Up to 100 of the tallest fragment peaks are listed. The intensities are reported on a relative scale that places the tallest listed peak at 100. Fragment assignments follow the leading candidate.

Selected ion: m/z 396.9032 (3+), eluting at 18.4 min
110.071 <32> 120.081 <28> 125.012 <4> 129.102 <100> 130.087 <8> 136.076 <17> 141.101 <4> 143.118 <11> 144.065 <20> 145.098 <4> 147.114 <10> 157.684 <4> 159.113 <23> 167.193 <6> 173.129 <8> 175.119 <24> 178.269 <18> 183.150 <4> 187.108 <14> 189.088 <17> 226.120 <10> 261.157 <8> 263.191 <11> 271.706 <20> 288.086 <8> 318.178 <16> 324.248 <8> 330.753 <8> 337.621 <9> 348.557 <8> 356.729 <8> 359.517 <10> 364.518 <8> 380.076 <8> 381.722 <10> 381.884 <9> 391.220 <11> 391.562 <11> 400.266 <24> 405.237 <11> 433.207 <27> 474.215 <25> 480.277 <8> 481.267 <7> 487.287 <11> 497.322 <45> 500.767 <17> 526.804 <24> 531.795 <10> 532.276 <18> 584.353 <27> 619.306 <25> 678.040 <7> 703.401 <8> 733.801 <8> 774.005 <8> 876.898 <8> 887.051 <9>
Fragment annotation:
- 129.102: y1-18
- 433.207: y4
- 619.306: y6
- 532.276: y5
- 318.178: y3
- 147.114: y1
- 130.087: y1-17
- 261.157: y2
- 481.267: y9(2+)
Potential peptides:
- KVKTISVDGNK	probable, 90%
Elemental formula: C51H93N15O17
Cleavages seen: 7 of 10
Protein match: Ras-related protein Rab-18 (RAB18, Q9NP72)
Residues: 46-56
Precursor neutral mass: 1187.688 Da

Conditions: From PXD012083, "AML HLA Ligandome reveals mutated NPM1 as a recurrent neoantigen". The sample derives from Homo sapiens. Sample details: clinical group: acute myeloid leukemia; extract: HLA-bound peptides (immunoprecipitation). Protease: none. Acquired with HCD fragmentation.